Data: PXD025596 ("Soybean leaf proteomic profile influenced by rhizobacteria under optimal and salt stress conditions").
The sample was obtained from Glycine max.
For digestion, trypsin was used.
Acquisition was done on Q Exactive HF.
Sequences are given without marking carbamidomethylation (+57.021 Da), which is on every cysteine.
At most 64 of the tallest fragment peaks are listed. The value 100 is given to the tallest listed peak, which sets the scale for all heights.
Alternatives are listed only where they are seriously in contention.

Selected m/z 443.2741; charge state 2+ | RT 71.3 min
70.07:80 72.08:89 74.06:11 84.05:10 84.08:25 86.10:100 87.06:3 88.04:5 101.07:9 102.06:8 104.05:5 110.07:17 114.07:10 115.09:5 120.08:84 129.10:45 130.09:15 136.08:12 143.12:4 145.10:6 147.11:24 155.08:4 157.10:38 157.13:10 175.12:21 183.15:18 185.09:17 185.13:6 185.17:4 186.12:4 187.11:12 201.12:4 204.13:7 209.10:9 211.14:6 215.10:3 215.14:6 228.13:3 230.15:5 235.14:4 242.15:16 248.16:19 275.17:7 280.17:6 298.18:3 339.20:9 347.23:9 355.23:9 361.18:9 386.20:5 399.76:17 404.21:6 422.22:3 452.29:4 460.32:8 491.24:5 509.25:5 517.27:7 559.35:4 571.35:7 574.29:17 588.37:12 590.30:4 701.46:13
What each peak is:
  147.11 y1
  248.16 y2
  347.23 y3
  460.32 y4
  588.37 y5
  701.46 y6
  399.76 y7++
  185.09 b2
  298.18 b3
  129.10 y1-H2O
  130.09 y1-NH3
  230.15 y2-H2O
  571.35 y5-NH3
  280.17 b3-H2O
  157.10 a2
  183.15 PL-CO internal
  201.12 VT internal
  211.14 PL internal
  242.15 LQ internal
  339.20 PLQ internal
  355.23 LQL internal
  452.29 PLQL internal
  70.07 imm. P
  72.08 imm. V
  74.06 imm. T
  84.05 imm. Q-NH3
  84.08 imm. K-NH3
  86.10 imm. L/I
  101.07 imm. Q
Peptide candidates: {"SPLQLVTK": 0.99}
Mods: none
Mass error: +0.6 ppm
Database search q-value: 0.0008